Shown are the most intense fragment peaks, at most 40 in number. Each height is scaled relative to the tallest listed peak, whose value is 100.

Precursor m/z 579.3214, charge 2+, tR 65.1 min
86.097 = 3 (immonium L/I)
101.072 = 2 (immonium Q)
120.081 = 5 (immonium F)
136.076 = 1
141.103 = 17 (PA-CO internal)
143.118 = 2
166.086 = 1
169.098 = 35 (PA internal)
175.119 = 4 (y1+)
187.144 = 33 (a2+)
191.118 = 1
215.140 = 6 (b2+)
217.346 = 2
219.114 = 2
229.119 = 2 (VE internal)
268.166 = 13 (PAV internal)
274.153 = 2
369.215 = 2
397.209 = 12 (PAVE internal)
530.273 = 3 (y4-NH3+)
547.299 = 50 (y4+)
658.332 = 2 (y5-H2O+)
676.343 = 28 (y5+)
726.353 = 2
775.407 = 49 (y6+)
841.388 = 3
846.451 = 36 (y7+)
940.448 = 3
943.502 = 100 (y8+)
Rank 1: TLPAVEPFQR
Reliability: near certain
Modifications: none
Theoretical neutral mass: 1156.6241 Da
Explained intensity: 95%
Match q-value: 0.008
Organism: Homo sapiens
Neutral mass: 1156.628 Da

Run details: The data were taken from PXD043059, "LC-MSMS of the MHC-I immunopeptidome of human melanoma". Sample origin: Homo sapiens. Sample details: extract: MHC class I immunoprecipitated peptides. The spectra come from peptides that were not subjected to protease digestion. Instrument | orbitrap.